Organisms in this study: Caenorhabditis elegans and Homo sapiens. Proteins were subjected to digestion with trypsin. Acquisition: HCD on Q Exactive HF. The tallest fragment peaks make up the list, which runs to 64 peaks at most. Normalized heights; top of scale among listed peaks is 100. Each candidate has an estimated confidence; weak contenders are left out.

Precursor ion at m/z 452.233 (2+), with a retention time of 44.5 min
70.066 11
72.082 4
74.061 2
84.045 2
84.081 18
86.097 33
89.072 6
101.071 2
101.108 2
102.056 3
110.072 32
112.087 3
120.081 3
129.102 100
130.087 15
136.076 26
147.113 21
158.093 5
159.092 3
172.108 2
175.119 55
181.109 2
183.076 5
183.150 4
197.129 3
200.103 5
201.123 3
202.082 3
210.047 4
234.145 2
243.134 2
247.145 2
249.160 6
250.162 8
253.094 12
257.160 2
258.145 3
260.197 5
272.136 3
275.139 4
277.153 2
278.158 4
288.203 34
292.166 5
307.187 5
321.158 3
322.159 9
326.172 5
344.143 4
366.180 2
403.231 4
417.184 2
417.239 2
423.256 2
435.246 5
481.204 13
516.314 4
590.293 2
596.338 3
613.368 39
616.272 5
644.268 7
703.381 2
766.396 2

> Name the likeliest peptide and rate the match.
{"HDLDYLK": "firm"}

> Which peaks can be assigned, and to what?
129.102 is y1-H2O+; 86.097 is immonium L/I; 110.072 is immonium H; 136.076 is immonium Y; 147.113 is y1+; 84.081 is immonium K-NH3; 130.087 is y1-NH3+; 481.204 is b4+; 253.094 is b2+; 644.268 is b5+; 260.197 is y2+; 616.272 is a5+; 344.143 is int DLD; 766.396 is y6+; 366.180 is b3+; 101.108 is immonium K; 423.256 is y3+

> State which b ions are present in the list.
b2, b3, b4 and b5.

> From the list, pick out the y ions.
y1, y2, y3 and y6.

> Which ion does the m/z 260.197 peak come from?
The m/z 260.197 peak is y2+, meaning the last 2 residues (LK), charge 1+.

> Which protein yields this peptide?
Uncharacterized oxidoreductase dhs-27 (dhs-27, Q11177, Caenorhabditis elegans), residues 496 to 502.